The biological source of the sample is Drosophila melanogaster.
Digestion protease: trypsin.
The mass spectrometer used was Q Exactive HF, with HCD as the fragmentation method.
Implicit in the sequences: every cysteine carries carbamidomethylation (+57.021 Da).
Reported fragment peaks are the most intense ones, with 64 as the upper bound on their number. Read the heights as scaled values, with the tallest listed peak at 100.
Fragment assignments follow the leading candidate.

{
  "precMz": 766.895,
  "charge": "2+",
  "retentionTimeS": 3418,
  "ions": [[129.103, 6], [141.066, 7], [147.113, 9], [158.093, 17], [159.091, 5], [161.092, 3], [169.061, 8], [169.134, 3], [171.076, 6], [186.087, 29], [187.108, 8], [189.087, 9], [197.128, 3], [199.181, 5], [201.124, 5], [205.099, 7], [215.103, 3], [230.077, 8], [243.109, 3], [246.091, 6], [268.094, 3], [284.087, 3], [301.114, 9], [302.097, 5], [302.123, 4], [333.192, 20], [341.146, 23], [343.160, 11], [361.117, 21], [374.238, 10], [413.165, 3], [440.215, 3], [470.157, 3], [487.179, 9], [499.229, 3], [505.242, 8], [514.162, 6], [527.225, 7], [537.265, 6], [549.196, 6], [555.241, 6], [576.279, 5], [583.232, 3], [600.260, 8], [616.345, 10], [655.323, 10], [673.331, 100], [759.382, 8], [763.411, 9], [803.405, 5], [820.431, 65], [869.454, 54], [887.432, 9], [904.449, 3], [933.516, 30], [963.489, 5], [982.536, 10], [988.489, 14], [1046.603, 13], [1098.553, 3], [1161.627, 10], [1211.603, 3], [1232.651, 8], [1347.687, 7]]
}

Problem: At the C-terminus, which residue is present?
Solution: K, that is, lysine.

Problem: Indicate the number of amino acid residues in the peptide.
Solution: 14 residues long.

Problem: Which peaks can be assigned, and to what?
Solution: y7+ (820.431); y8+ (933.516); b2+ (186.087); a2+ (158.093); y9+ (1046.603); y10+ (1161.627); y5+ (616.345); y3+ (374.238); b3+ (301.114); y6+ (763.411); y1+ (147.113); b5+ (487.179); b2-NH3+ (169.061); b6+ (600.260); y12+ (1347.687); y1-H2O+ (129.103); y7-NH3+ (803.405); internal DAD (302.097); b5-NH3+ (470.157); b6-NH3+ (583.232); b3-NH3+ (284.087)

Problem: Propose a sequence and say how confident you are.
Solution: NADADLLGFNQNLK
P(correct): 0.90
Runners-up: none